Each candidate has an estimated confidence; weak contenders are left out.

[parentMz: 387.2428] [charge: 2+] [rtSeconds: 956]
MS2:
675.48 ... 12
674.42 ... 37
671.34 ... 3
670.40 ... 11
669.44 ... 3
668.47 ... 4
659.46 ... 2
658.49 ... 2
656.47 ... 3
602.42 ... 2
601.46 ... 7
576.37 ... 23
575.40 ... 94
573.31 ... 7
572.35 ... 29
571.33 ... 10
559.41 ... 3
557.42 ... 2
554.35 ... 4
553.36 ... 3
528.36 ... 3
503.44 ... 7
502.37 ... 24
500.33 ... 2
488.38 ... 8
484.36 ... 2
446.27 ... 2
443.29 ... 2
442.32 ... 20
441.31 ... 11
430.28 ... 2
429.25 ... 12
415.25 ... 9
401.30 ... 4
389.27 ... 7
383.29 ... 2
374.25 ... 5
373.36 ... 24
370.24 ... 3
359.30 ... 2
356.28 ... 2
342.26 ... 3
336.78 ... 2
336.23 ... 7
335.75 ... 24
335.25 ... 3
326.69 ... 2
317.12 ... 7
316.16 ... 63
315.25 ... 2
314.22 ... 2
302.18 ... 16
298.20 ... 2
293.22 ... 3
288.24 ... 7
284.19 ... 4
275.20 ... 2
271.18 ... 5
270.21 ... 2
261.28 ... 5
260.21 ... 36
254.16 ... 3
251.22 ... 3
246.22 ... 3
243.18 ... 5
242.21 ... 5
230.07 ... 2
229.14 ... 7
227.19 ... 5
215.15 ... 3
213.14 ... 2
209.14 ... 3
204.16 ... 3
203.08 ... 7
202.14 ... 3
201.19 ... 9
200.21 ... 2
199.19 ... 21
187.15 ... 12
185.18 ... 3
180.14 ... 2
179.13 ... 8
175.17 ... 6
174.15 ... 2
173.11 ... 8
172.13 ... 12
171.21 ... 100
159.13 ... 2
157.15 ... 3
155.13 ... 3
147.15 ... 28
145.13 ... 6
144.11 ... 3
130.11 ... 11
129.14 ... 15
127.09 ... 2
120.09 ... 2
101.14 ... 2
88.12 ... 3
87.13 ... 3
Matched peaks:
| m/z | ion |
|---|---|
| 147.15 | y1 |
| 260.21 | y2 |
| 373.36 | y3 |
| 488.38 | y4 |
| 575.40 | y5 |
| 674.42 | y6 |
| 199.19 | b2 |
| 401.30 | b4 |
| 129.14 | y1-H2O |
| 242.21 | y2-H2O |
| 356.28 | y3-NH3 |
| 656.47 | y6-H2O |
| 383.29 | b4-H2O |
| 171.21 | a2 |
| 374.25 | y3 iso1 |
| 576.37 | y5 iso1 |
| 675.48 | y6 iso1 |
Best hit: VVSDLLK, 99%
Chemical formula: C35H64N8O11
Monoisotopic mass: 772.4695 Da
Explained intensity: 45%
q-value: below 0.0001
Organism: Nitrosopumilus maritimus
Stretches of unproven order: none

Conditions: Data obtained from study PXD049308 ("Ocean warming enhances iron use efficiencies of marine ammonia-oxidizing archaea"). Taxon: Nitrosopumilus maritimus SCM1. Conditions of this sample: strain: SCM1; material: whole cells; medium: trace metal clean medium with 1 mM ammonia. Proteins were proteolysed with trypsin. Source instrument: Orbitrap Fusion. Fragment masses are of low resolution, good to about 0.5 m/z.